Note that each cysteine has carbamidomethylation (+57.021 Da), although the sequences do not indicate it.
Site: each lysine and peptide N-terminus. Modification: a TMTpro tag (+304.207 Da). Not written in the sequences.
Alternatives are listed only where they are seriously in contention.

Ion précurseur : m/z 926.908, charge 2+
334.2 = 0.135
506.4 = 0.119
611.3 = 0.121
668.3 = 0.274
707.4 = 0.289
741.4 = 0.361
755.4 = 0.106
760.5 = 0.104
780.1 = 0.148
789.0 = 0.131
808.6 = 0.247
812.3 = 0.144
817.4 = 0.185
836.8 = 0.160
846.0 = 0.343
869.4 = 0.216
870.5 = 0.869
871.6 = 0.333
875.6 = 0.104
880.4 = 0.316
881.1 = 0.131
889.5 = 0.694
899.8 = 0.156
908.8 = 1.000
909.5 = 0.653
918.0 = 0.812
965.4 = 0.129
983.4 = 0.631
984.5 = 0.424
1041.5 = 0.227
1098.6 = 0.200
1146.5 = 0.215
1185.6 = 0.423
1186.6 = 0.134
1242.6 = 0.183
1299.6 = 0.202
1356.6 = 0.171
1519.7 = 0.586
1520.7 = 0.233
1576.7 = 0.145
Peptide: GGSGGSYGGGGSGGGYGGGSG (confidence 0.99)
Chemical formula: C68[13C]7H110N22[15N]2O31
Calculated monoisotopic mass: 1851.7944 Da
Explained intensity: 63%
Protein match: Keratin, type I cytoskeletal 9 (KRT9, P35527)
Species: Homo sapiens
Neutral mass: 1851.801 Da
Termini: one end was not made by the enzyme
Fragment annotation: y5 = 334.2, b3 = 506.4, y8 = 611.3, y9 = 668.3, b6 = 707.4, y10 = 755.4, y11 = 812.3, y12 = 869.4, b7 = 870.5, b7 isotope = 871.6, b8-H2O = 909.5, precursor-H2O^2 = 918.0, y14-H2O = 965.4, y14 = 983.4, b10 = 1041.5, b11 = 1098.6, y15 = 1146.5, b12 = 1185.6, b12 isotope = 1186.6, b13 = 1242.6, b14 = 1299.6, b15 = 1356.6, b16 = 1519.7, b16 isotope = 1520.7, b17 = 1576.7

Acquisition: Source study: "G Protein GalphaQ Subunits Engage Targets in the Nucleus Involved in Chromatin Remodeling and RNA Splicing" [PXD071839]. The sample under study is from Homo sapiens. Experimental condition: strain: HEK293A; material: cells; extract: streptavidin pulldown of biotinylated proteins; multiplexed conditions: Galphaq(Q209L)-TurboID, Galphaq(wild type)-TurboID, TurboID-CaaX control. The peptides result from digestion with trypsin. Which instrument and fragmentation? Orbitrap Fusion and CID. Fragment tolerance: 0.5 m/z.